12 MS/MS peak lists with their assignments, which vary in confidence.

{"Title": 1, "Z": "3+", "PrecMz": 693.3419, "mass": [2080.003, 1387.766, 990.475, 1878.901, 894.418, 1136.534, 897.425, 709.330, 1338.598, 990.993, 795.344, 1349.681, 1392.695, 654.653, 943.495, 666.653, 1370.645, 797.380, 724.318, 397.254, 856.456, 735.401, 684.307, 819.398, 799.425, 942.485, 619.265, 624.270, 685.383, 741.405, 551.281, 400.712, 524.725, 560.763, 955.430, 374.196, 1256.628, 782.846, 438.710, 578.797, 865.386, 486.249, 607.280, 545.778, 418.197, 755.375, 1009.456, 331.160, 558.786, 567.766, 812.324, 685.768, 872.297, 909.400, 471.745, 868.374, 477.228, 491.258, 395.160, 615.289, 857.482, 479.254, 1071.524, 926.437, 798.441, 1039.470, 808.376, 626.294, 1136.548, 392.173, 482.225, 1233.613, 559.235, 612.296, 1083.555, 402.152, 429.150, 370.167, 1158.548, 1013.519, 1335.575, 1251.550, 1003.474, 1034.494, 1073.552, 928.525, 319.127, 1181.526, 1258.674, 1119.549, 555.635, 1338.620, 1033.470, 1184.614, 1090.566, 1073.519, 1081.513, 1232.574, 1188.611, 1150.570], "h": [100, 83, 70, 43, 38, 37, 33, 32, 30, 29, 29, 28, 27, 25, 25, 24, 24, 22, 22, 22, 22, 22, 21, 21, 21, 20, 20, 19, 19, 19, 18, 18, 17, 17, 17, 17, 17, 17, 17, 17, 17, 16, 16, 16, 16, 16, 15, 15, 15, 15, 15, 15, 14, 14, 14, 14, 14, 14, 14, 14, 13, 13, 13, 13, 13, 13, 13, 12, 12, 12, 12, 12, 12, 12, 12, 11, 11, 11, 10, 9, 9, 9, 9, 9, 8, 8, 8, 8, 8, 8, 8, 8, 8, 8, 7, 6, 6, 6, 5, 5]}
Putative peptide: VTANHYHALESGGNMVHLK - 90%
Explained peaks: 397.254 (y3 +HLK) | 741.405 (y6 +NMV) | 798.441 (y7 +G) | 942.485 (y9 +SG) | 471.745 (y9++) | 1071.524 (y10 +E) | 1184.614 (y11 +L) | 1392.695 (y13 +HA) | 894.418 (b8) | 1136.548 (b10 +LE) | 612.296 (b11++ +S) | 438.710 (b8-H2O++) | 990.475 (b9-NH3) | 782.846 (b15-H2O++)

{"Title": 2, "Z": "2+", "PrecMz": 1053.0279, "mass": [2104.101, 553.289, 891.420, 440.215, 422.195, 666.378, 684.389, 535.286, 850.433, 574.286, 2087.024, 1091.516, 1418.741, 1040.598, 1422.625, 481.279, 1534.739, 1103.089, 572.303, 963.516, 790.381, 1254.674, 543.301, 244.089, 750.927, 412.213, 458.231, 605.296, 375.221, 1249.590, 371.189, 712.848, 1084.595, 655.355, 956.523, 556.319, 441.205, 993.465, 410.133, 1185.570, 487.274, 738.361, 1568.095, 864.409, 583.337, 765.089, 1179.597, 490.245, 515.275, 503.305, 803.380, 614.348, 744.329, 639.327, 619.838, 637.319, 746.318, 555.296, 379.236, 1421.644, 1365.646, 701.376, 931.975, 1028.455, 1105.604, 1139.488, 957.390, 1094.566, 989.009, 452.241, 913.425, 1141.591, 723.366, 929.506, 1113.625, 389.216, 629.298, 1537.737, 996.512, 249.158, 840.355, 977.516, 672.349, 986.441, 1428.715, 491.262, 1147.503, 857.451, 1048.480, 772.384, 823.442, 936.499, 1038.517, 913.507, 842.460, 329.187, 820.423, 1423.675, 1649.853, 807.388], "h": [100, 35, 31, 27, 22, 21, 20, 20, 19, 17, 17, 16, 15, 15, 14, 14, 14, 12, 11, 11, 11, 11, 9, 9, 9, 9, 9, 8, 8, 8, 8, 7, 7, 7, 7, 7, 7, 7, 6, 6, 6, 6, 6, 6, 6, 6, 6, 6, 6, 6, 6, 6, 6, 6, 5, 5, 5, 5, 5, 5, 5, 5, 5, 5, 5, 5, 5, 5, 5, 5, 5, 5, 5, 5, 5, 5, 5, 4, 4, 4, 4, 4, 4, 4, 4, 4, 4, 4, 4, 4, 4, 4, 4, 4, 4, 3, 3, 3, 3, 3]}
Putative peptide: EIQSLLGDGTSITWNDLDK - 99%
Explained peaks: 375.221 (y3 +LDK) | 490.245 (y4 +D) | 790.381 (y6 +WN) | 891.420 (y7 +T) | 1091.516 (y9 +SI) | 1249.590 (y11 +GT) | 1421.644 (y13 +GD) | 1534.739 (y14 +L) | 931.975 (y17++ +QSL) | 371.189 (b3 +EIQ) | 458.231 (b4 +S) | 684.389 (b6 +LL) | 440.215 (b4-H2O) | 441.205 (b4-NH3) | 553.289 (b5-H2O) | 666.378 (b6-H2O) | 996.512 (b10-H2O)

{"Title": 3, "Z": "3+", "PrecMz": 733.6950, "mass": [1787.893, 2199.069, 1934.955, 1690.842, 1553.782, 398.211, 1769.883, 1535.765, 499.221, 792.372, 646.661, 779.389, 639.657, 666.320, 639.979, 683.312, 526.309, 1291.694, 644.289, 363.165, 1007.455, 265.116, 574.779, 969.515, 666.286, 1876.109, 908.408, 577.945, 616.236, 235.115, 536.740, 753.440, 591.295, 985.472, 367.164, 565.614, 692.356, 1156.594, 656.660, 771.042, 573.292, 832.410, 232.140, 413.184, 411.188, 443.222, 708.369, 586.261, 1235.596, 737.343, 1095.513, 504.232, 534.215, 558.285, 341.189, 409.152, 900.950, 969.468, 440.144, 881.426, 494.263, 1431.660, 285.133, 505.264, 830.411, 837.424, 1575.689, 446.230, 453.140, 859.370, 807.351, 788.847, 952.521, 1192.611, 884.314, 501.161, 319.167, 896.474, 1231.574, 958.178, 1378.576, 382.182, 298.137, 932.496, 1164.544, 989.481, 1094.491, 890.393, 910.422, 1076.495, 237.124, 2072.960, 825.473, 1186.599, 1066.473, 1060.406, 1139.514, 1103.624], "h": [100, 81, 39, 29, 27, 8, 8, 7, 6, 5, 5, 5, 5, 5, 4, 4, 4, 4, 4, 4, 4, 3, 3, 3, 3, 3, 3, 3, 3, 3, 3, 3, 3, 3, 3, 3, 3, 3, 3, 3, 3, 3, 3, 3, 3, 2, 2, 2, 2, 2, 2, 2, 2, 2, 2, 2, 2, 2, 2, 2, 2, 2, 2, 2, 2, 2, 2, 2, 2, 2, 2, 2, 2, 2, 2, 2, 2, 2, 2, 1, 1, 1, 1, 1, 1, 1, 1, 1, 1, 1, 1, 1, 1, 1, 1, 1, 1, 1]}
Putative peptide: TYFPHFDVSHGSAQVKGHGK - 99%
Explained peaks: 341.189 (y3 +HGK) | 398.211 (y4 +G) | 526.309 (y5 +K) | 753.440 (y7 +QV) | 1192.611 (y12) | 1291.694 (y13 +V) | 1553.782 (y15 +FD) | 1690.842 (y16 +H) | 1787.893 (y17 +P) | 1934.955 (y18 +F) | 265.116 (b2 +TY) | 908.408 (b7) | 1007.455 (b8 +V) | 504.232 (b8++) | 1094.491 (b9 +S) | 1231.574 (b10 +H) | 1535.765 (y15-H2O) | 837.424 (y16-NH3++) | 1769.883 (y17-H2O) | 890.393 (b7-H2O) | 1076.495 (b9-H2O) | 989.481 (b18-H2O++) | 237.124 (a2) | 2199.069 (parent) | 285.133 (int(HF)) | 683.312 (int(PHFDVS))

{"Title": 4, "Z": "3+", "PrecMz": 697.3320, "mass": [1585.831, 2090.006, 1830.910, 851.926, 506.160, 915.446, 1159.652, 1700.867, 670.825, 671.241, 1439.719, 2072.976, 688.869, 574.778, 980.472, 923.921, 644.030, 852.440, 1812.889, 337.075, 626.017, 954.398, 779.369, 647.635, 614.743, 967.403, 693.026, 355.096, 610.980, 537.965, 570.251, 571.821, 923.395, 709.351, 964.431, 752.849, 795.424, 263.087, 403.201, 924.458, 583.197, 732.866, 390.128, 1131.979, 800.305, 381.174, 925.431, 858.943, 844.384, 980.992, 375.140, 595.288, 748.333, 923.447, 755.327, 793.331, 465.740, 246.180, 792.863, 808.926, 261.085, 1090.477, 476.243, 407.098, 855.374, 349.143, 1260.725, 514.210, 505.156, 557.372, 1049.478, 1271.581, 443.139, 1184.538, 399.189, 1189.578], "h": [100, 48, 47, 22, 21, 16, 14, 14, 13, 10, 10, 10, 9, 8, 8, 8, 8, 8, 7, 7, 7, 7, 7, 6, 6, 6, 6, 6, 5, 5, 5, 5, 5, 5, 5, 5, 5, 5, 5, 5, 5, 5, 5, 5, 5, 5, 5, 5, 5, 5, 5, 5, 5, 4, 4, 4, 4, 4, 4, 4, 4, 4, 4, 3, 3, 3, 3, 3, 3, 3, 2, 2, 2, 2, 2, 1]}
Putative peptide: MEEDPDDVPHGHITSLAVK - 90%
Explained peaks: 246.180 (y2 +VK) | 1159.652 (y11) | 1585.831 (y15) | 1700.867 (y16 +D) | 915.446 (y17++ +E) | 261.085 (b2 +ME) | 390.128 (b3 +E) | 505.156 (b4 +D) | 571.821 (y11-NH3++) | 1812.889 (y17-NH3) | 443.139 (int(DPDD))

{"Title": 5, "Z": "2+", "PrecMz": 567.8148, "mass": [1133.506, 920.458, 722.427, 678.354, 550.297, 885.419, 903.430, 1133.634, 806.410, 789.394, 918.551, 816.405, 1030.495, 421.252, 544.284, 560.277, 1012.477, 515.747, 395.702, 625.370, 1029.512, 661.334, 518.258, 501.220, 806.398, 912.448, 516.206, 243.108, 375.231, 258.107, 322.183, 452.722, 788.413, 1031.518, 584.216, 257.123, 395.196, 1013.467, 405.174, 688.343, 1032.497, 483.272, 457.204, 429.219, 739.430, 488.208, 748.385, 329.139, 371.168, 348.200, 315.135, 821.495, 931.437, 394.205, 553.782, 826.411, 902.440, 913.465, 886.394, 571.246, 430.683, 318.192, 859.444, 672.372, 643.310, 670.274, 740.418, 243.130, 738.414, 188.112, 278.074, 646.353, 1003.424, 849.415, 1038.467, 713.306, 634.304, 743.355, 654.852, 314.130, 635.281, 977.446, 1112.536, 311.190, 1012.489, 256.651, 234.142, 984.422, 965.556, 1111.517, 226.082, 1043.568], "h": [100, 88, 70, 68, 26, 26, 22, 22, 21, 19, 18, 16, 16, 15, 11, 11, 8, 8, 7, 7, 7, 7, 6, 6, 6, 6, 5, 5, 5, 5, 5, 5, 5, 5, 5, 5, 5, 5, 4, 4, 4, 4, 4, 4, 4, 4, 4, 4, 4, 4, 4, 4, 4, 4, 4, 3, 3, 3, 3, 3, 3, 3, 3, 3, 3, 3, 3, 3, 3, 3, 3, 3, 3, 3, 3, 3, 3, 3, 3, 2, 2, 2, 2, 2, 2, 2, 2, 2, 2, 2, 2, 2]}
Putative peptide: TDPVPLHVTR - 90%
Explained peaks: 375.231 (y3 +VTR) | 625.370 (y5 +LH) | 722.427 (y6 +P) | 821.495 (y7 +V) | 918.551 (y8 +P) | 314.130 (b3 +TDP) | 859.444 (b8) | 395.196 (b4-H2O)

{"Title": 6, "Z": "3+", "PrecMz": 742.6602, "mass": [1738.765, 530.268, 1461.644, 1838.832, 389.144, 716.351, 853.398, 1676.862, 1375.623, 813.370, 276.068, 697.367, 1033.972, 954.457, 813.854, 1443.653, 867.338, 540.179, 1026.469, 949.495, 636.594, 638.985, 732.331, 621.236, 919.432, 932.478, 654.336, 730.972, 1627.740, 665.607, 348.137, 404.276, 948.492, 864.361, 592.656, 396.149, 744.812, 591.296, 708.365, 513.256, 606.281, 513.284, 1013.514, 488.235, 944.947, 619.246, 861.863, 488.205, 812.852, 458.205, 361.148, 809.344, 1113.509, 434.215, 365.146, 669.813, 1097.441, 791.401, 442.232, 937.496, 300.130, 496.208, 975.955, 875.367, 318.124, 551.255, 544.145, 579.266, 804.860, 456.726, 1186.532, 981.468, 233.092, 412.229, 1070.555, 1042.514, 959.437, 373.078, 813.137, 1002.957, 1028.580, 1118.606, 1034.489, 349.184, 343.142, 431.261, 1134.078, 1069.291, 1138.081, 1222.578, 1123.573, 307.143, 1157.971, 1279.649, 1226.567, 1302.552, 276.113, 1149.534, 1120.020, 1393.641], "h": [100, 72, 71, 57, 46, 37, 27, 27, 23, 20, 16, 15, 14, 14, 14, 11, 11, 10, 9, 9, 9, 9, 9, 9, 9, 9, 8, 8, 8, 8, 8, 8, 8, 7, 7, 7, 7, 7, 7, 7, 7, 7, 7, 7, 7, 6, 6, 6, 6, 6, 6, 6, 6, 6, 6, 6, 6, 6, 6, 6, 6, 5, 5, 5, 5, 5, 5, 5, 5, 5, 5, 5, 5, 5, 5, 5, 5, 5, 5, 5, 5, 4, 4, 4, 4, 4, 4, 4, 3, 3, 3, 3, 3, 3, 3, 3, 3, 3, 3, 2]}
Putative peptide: C[+57.0215]DLVNYSYGEATHWPNSGR - 99%
Explained peaks: 530.268 (y5) | 716.351 (y6 +W) | 853.398 (y7 +H) | 954.457 (y8 +T) | 513.256 (y9++ +A) | 606.281 (y11++ +GE) | 1461.644 (y13 +SY) | 812.852 (y14++ +Y) | 1738.765 (y15 +N) | 919.432 (y16++ +V) | 975.955 (y17++ +L) | 276.068 (b2 +C[+57.0215]D) | 389.144 (b3 +L) | 1443.653 (y13-H2O) | 361.148 (a3) | 365.146 (int(NYS)) | 442.232 (int(DLVN))

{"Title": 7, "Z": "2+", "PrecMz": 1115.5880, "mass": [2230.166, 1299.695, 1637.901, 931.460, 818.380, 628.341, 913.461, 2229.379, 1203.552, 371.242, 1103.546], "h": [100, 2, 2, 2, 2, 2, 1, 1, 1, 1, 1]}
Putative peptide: AFLDFHSLPYQVVEVNPVR - 60%
Explained peaks: 371.242 (y3 +PVR) | 1299.695 (y11) | 818.380 (b7) | 931.460 (b8 +L) | 913.461 (b8-H2O) | 2230.166 (parent)

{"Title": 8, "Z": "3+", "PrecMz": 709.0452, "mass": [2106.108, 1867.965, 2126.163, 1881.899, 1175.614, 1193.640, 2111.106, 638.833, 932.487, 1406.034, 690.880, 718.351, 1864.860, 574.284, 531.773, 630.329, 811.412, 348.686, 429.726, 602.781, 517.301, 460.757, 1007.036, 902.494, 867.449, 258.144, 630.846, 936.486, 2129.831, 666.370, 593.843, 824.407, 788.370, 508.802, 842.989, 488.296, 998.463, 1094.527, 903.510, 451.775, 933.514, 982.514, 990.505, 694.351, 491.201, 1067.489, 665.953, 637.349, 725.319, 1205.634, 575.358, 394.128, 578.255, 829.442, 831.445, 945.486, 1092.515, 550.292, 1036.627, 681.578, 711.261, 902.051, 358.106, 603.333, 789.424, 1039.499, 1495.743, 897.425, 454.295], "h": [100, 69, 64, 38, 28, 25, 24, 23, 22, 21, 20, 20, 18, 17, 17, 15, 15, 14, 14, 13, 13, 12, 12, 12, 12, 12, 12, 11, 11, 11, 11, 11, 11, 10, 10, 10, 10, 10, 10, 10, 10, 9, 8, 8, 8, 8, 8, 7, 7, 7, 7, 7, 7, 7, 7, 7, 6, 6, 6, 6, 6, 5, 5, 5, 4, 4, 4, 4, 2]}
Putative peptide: EKADIHLLIC[+57.0215]TIDDLIDK - 90%
Explained peaks: 488.296 (y4) | 603.333 (y5 +D) | 718.351 (y6 +D) | 831.445 (y7 +I) | 932.487 (y8 +T) | 1092.515 (y9 +C[+57.0215]) | 1867.965 (y16) | 258.144 (b2 +EK) | 694.351 (b6) | 460.757 (b8++ +LL) | 517.301 (b9++ +I) | 1193.640 (b10 +C[+57.0215]) | 789.424 (b7-H2O) | 902.494 (b8-H2O) | 1175.614 (b10-H2O) | 638.833 (b11-H2O++) | 867.449 (b15-NH3++)

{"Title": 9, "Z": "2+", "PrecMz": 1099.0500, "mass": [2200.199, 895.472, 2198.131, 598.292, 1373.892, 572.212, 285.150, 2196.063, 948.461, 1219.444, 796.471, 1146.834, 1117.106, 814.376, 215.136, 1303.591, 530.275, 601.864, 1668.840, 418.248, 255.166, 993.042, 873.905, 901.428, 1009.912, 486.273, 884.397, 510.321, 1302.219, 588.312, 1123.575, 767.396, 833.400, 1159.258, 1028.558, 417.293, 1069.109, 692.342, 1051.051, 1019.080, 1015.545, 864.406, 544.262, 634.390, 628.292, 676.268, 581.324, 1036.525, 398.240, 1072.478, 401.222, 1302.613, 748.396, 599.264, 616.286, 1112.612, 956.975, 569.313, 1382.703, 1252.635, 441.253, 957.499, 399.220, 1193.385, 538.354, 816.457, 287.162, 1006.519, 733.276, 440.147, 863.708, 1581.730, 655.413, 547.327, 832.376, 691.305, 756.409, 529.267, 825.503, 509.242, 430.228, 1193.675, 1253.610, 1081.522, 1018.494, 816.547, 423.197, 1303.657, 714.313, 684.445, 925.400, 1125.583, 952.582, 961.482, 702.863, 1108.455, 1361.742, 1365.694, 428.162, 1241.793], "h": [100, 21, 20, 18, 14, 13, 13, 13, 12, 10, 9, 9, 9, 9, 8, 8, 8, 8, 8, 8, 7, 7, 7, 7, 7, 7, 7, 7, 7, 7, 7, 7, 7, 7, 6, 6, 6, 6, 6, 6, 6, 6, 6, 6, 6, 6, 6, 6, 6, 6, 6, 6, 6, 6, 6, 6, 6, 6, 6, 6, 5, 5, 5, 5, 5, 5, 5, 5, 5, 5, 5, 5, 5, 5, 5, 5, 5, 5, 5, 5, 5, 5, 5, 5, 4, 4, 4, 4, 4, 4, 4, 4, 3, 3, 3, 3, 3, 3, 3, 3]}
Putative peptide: GQVLMSSELEEVFNSMLVGK - 99%
Explained peaks: 547.327 (y5) | 748.396 (y7 +NS) | 895.472 (y8 +F) | 1123.575 (y10 +EV) | 1252.635 (y11 +E) | 1365.694 (y12 +L) | 1668.840 (y15 +SSE) | 956.975 (y17++ +LM) | 1006.519 (y18++ +V) | 285.150 (b3 +GQV) | 398.240 (b4 +L) | 832.376 (b8) | 1302.613 (b12) | 948.461 (y17-NH3++) | 598.292 (b6-H2O) | 814.376 (b8-H2O)

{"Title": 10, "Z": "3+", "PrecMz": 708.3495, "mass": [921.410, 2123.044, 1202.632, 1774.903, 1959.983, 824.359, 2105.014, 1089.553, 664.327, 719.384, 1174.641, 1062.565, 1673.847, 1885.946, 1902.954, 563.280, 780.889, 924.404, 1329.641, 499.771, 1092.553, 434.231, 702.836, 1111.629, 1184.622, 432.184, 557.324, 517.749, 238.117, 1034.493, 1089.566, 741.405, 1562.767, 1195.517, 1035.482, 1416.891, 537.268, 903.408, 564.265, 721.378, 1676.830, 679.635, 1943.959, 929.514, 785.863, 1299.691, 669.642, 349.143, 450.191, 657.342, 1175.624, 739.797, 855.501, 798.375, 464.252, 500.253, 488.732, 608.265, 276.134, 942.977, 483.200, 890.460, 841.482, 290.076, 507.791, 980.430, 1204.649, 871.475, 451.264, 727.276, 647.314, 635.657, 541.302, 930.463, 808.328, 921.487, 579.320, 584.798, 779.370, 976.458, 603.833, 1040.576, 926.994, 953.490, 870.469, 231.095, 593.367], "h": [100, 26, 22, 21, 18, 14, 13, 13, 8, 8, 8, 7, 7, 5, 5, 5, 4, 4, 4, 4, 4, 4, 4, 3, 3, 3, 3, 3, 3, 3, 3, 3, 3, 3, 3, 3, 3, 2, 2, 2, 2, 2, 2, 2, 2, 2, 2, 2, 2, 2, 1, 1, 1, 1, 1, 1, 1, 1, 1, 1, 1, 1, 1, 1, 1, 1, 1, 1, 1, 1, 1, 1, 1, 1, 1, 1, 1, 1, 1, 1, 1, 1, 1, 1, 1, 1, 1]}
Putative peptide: YGQTLRPIC[+57.0215]LPC[+57.0215]TEGTTR - 99%
Explained peaks: 434.231 (y4) | 664.327 (y6 +TE) | 824.359 (y7 +C[+57.0215]) | 921.410 (y8 +P) | 1034.493 (y9 +L) | 517.749 (y9++) | 702.836 (y12++ +PIC[+57.0215]) | 1673.847 (y14 +LR) | 1774.903 (y15 +T) | 1902.954 (y16 +Q) | 1959.983 (y17 +G) | 563.280 (b5) | 719.384 (b6 +R) | 929.514 (b8 +PI) | 1089.553 (b9 +C[+57.0215]) | 1202.632 (b10 +L) | 1299.691 (b11 +P) | 780.889 (b13++ +C[+57.0215]T) | 903.408 (y8-H2O) | 1885.946 (y16-NH3) | 942.977 (y16-H2O++) | 432.184 (b4-H2O) | 1184.622 (b10-H2O) | 1174.641 (a10) | 2123.044 (parent)

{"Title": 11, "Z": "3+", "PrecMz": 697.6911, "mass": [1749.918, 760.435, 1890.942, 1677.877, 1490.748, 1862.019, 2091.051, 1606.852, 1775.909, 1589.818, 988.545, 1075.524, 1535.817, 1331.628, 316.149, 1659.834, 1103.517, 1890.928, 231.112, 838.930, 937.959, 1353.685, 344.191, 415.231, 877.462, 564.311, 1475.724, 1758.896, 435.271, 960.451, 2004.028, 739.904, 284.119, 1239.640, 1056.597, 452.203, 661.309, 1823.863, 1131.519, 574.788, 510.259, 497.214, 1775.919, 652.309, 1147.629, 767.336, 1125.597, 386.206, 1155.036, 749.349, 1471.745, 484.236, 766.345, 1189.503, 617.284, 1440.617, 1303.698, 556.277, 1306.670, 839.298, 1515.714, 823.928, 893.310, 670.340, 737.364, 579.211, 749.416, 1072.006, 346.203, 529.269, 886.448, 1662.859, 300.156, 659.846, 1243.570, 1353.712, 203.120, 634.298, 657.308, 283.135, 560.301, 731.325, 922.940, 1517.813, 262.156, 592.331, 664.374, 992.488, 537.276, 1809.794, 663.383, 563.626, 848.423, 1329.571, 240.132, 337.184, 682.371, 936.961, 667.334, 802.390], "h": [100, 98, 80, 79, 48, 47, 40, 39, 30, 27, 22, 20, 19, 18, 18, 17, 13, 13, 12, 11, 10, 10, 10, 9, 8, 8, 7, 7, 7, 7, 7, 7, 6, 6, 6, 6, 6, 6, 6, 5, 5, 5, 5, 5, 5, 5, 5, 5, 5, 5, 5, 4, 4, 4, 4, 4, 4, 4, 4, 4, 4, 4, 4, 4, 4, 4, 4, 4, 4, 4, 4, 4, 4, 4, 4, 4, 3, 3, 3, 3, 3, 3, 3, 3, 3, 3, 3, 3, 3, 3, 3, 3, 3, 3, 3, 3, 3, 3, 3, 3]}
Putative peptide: SLDVSVHNNHIDPVEFLR - 99%
Explained peaks: 435.271 (y3 +FLR) | 564.311 (y4 +E) | 663.383 (y5 +V) | 760.435 (y6 +P) | 988.545 (y8 +ID) | 1125.597 (y9 +H) | 1239.640 (y10 +N) | 1353.685 (y11 +N) | 1490.748 (y12 +H) | 1589.818 (y13 +V) | 838.930 (y14++ +S) | 1775.919 (y15 +V) | 1890.942 (y16 +D) | 2004.028 (y17 +L) | 316.149 (b3 +SLD) | 1103.517 (b10) | 1331.628 (b12 +ID) | 737.364 (y12-NH3++) | 1659.834 (y14-NH3) | 1758.896 (y15-NH3) | 936.961 (y16-H2O++) | 484.236 (b5-H2O) | 657.308 (b12-H2O++) | 1075.524 (a10) | 2091.051 (parent)

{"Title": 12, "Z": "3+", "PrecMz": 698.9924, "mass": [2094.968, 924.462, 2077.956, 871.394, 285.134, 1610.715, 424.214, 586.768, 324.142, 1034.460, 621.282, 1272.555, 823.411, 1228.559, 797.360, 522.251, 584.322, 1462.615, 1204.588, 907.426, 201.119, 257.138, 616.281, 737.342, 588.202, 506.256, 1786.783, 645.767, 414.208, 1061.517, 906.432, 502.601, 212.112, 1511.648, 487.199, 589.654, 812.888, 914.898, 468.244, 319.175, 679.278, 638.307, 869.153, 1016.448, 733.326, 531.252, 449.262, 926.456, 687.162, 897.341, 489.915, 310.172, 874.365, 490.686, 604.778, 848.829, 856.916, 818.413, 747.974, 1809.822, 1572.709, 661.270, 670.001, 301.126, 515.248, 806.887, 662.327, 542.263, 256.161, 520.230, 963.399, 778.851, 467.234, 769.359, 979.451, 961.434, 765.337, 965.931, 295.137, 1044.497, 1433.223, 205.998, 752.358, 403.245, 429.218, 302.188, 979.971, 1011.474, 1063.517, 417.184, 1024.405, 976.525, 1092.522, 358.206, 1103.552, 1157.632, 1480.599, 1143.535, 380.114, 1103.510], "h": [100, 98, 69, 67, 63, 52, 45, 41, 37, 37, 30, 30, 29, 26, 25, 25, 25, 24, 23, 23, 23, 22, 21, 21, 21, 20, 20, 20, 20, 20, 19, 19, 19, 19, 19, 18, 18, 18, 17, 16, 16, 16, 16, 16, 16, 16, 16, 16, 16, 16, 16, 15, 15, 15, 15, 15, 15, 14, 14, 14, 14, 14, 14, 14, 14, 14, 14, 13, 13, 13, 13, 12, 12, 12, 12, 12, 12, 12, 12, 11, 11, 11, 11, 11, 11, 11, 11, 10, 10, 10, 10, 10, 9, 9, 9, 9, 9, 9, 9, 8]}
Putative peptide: HFTVVGDDYHTWNVNYK - 99%
Explained peaks: 310.172 (y2 +YK) | 424.214 (y3 +N) | 823.411 (y6 +WNV) | 924.462 (y7 +T) | 1061.517 (y8 +H) | 531.252 (y8++) | 1511.648 (y12) | 1610.715 (y13 +V) | 979.451 (y16++ +FTV) | 285.134 (b2 +HF) | 584.322 (b5 +TVV) | 871.394 (b8 +GDD) | 1034.460 (b9 +Y) | 1272.555 (b11 +HT) | 1572.709 (b13 +WN) | 506.256 (y4-NH3) | 906.432 (y7-H2O) | 907.426 (y7-NH3) | 1044.497 (y8-NH3) | 522.251 (y8-H2O++) | 797.360 (y13-NH3++) | 467.234 (b4-H2O) | 1016.448 (b9-H2O) | 965.931 (b16-H2O++) | 257.138 (a2) | 2094.968 (parent)

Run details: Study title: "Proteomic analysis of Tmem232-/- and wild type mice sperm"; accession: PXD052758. The origin of the sample is Mus musculus. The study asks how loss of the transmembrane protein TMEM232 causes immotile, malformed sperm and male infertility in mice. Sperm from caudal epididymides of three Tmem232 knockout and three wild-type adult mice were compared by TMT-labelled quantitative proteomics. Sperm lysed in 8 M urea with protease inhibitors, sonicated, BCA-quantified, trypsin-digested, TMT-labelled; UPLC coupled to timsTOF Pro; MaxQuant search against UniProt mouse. Digestion enzyme: trypsin. The peptides were measured on timsTOF Pro. Fragment peaks have been charge-reduced to 1+ wherever their charge could be determined.